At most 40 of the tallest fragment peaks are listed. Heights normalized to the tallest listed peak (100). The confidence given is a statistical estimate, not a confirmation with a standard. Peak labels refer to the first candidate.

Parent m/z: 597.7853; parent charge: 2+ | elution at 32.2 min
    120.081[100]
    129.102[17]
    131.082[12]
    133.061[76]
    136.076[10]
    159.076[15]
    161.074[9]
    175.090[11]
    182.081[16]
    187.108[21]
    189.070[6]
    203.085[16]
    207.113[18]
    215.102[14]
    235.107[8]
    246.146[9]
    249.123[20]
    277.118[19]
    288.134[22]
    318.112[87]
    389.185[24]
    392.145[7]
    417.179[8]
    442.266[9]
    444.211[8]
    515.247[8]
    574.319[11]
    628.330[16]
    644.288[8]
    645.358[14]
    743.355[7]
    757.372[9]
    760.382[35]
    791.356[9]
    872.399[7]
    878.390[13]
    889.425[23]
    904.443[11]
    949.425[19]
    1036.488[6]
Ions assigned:
* 120.081 = imm F
* 131.082 = a(2)
* 133.061 = y(1)
* 159.076 = b(2)
* 207.113 = SF-CO internal
* 235.107 = SF internal
* 246.146 = y(2)
* 249.123 = FE-CO internal
* 277.118 = FE internal
* 288.134 = b(3)-H2O
* 392.145 = FED internal
* 417.179 = b(4)-H2O
* 442.266 = KEAL internal
* 444.211 = EDAK internal
* 574.319 = y(5)
* 628.330 = y(6)-NH3
* 645.358 = y(6)
* 743.355 = y(7)-NH3
* 760.382 = y(7)
* 872.399 = y(8)-NH3
* 878.390 = b(8)
* 889.425 = y(8)
* 949.425 = b(9)
* 1036.488 = y(9)
Best hit: ASFEDAKEALN, confident
Formula: C51H79N13O20
Matched intensity: 64%
Backbone bonds with an ion: 8 of 10
Species: Homo sapiens
Neutral mass: 1193.556 Da

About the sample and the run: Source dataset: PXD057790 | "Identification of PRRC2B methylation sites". Origin (species): Homo sapiens. Experimental condition: strain: HEK 293T; extract: chymotrypsin digest. The peptides result from digestion with chymotrypsin. Fragmentation by HCD; spectra measured on Q Exactive.